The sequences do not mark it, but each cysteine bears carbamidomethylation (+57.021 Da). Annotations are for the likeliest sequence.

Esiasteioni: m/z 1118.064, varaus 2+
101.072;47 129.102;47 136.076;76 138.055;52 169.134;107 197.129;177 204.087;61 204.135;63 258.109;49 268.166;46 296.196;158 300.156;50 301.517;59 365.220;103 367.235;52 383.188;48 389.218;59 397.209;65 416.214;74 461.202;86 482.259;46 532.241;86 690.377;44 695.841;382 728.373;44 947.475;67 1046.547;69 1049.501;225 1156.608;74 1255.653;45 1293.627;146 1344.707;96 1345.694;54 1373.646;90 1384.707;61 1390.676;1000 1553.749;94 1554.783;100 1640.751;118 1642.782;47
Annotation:
imm. Y: 136.076
internal-PV-CO: 169.134
internal-PV: 197.129
internal-APV: 268.166
internal-PVV: 296.196
b3: 300.156
internal-APVV: 367.235
b4: 397.209
y12^2: 695.841
y9: 1049.501
y11: 1293.627
y12-NH3: 1373.646
y12: 1390.676
y13: 1553.749
Sequence: LDAPVVSYPPFPGNESNYLR (prob. 90%)
Modifications: none
Chemical formula: C103H151N25O31
Backbone bonds with an ion: 6 of 19
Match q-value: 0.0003
Stretches of unproven order: L1-A3, V5-S7, P10-F11, P12-R20

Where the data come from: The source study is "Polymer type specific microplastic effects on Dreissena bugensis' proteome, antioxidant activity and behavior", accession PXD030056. The origin of the sample is Dreissena rostriformis bugensis. Recorded for this sample: material: digestive gland. Proteins were cut into peptides with trypsin. These spectra were measured on Q Exactive HF-X.